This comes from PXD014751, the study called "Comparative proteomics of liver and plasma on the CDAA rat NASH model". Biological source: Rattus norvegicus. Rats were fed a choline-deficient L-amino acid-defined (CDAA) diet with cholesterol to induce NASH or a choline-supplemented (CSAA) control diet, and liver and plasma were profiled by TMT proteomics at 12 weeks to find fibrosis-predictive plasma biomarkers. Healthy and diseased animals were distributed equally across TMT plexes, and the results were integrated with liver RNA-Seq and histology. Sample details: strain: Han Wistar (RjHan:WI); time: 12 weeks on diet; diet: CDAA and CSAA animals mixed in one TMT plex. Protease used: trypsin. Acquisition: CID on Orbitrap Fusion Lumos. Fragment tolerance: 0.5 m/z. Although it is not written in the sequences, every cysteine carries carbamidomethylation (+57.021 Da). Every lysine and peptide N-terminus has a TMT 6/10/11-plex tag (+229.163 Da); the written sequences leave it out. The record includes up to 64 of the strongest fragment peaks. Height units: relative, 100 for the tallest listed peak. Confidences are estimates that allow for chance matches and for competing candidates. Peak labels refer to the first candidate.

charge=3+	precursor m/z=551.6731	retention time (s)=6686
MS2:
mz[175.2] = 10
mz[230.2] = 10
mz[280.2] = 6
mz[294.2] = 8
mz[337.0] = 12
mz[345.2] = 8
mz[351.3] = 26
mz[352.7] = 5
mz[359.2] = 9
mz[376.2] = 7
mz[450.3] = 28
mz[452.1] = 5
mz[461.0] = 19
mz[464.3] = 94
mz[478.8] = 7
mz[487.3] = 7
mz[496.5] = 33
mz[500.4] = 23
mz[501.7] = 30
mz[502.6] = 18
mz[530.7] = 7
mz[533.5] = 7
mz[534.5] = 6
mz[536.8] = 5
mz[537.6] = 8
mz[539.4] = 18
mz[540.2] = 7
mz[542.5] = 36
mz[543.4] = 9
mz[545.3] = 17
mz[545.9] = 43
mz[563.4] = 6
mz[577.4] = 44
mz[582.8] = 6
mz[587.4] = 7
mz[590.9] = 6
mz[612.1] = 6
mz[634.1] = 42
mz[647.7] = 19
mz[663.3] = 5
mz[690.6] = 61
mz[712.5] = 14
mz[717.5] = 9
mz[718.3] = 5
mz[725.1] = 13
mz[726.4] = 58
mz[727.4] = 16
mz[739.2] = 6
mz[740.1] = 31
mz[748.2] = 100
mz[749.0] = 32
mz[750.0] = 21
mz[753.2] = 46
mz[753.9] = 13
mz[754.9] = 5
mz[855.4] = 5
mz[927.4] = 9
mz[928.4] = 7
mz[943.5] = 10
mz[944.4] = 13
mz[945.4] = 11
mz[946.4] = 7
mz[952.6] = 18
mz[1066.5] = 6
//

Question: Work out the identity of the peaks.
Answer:
mz,ion
175.2,y1
500.4,y4
726.4,y6
855.4,y7
952.6,y8
1066.5,y9
587.4,b1
294.2,b1²⁺
351.3,b2²⁺
927.4,b4
464.3,b4²⁺
577.4,b6²⁺
634.1,b7²⁺
690.6,b8²⁺
740.1,b9²⁺
545.9,prec-H2O³⁺
727.4,y6 isotope

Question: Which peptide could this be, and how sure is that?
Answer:
- KNPEPELLVR [99%]

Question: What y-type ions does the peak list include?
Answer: y1, y4, y6, y7, y8 and y9.

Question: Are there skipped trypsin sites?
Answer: 1, on the C-terminal side of K1.